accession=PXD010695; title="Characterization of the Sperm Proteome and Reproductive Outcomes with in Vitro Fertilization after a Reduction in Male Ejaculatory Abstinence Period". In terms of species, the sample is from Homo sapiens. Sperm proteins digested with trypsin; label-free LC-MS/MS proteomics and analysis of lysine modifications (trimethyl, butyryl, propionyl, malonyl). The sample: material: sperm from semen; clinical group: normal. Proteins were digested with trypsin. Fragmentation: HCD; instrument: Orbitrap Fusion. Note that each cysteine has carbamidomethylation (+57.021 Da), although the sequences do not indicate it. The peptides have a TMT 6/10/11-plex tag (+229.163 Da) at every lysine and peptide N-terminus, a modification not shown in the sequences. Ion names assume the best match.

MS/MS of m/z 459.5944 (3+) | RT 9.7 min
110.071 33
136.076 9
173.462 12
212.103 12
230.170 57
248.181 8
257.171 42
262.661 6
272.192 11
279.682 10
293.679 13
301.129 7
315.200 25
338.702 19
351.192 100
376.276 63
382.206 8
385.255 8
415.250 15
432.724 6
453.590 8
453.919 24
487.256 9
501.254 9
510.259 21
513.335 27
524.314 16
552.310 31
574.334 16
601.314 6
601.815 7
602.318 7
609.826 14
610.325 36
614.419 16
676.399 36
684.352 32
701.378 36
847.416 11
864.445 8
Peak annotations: b4++ 351.192 | y1 376.276 | whole tag 230.170 | y2++ 257.171 | b4 701.378 | y3 676.399 | imm. H 110.071 | b4-NH3 684.352 | y2 513.335 | precursor-NH3+++ 453.919 | y3++ 338.702 | b3++ 293.679 | b5-NH3 847.416 | b6++ 501.254 | imm. Y 136.076 | y6-H2O++ 487.256 | precursor-H2O+++ 453.590 | b5 864.445 | internal-YH 301.129 | b5++ 432.724
Best match: RAEDYHK (high, 95%)
Formula: C55[13C]8H99N15[15N]2O17
Precursor error: -0.0 ppm
Explained intensity: 66%
Bonds covered: 4 of 6
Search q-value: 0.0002
Neutral mass: 1375.761 Da
Order not shown by the fragments: R1-E3